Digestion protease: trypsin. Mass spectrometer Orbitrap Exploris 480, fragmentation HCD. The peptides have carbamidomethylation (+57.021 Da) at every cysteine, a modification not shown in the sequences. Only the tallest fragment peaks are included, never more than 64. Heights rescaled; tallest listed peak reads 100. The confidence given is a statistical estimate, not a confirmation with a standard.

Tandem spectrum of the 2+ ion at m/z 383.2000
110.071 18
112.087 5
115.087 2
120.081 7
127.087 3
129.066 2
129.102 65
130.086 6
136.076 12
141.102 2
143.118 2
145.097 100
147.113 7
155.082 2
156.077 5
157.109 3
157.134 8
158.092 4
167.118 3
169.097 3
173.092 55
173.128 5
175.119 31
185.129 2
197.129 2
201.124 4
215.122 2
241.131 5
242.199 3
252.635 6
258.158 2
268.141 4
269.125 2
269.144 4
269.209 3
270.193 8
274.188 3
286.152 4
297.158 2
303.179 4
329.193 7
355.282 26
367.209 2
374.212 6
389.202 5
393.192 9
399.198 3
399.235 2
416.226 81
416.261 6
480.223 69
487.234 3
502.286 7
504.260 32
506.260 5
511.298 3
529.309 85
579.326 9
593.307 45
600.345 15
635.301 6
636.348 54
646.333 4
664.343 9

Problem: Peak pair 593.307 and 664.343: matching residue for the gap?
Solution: That is a gap of 71.036, so it matches alanine (A) (residue mass 71.037).

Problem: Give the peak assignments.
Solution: 175.119 -> y1 +R; 393.192 -> y3 +AM[Oxidation]; 480.223 -> y4 +S; 593.307 -> y5 +I; 297.158 -> y5^2; 664.343 -> y6 +A; 173.092 -> b2 +TA; 157.109 -> y1-H2O; 158.092 -> y1-NH3; 258.158 -> y2-CH4SO; 329.193 -> y3-CH4SO; 416.226 -> y4-CH4SO; 529.309 -> y5-CH4SO; 600.345 -> y6-CH4SO; 646.333 -> y6-H2O; 155.082 -> b2-H2O; 145.097 -> a2; 112.087 -> R-NH3 immonium

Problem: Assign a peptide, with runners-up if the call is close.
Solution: TAISAM[Oxidation]R
Probability correct: 99%
Other contenders: n/a

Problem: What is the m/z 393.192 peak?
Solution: The ion y3 accounts for m/z 393.192: the last 3 residues (AMR), charge 1+.

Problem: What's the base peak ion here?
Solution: m/z 145.097: a2, the first 2 residues (TA), charge 1+, minus CO.

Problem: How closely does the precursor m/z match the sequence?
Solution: Expected m/z 383.1998; deviation +0.5 ppm.

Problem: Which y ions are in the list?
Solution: y1, y3, y4, y5 and y6.